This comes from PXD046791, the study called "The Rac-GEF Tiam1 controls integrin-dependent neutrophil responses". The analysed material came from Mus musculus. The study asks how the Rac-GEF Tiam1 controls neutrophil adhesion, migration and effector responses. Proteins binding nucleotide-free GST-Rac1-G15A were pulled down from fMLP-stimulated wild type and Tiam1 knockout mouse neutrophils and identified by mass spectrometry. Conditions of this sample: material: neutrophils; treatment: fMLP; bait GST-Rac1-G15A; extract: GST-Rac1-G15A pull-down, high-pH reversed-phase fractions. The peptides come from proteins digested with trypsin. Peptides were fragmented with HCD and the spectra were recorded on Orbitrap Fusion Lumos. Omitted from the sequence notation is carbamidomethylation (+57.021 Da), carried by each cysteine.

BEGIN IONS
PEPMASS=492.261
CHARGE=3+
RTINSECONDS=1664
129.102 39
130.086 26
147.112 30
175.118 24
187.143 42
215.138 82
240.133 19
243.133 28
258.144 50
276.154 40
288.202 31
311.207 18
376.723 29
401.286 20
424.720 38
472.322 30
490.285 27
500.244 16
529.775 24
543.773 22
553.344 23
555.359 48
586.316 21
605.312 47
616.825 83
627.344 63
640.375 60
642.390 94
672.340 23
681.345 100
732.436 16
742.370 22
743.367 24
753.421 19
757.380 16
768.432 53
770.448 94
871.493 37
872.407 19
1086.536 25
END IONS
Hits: unknown
Precursor neutral mass: 1473.761 Da